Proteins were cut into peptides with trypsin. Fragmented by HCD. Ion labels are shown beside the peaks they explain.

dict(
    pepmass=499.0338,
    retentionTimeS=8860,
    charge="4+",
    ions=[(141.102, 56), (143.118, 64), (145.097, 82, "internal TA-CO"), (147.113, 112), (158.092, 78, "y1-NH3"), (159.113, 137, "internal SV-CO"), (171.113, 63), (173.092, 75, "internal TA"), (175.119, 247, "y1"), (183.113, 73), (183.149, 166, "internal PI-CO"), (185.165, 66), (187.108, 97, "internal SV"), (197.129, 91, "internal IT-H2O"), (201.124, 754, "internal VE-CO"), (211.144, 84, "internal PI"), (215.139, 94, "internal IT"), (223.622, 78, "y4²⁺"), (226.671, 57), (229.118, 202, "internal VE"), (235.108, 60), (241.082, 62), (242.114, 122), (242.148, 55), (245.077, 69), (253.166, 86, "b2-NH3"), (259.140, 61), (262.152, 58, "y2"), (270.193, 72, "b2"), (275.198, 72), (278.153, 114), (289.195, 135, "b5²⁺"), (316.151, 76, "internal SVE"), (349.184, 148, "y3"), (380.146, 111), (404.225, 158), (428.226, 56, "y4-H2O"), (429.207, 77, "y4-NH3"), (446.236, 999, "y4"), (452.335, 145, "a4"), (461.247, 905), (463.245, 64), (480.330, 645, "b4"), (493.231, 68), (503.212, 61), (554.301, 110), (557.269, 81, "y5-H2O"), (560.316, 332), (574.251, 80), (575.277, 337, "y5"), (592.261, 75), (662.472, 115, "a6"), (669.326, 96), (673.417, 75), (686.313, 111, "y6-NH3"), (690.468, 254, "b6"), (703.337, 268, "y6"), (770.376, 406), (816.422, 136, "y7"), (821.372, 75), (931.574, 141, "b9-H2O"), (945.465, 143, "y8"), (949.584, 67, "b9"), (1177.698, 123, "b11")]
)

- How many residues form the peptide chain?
  18 residues long.

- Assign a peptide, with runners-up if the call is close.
  LRPIPITASVEIQEPSSR (confidence 99%)

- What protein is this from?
  Integrin alpha-6 (ITGA6, P23229), residues 616 to 633.

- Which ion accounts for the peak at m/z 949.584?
  m/z 949.584 represents b9, namely the first 9 residues (LRPIPITAS), charge 1+.

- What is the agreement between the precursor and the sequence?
  Since the calculated m/z is 499.0324, the error works out to +2.9 ppm.

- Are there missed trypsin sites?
  No, none.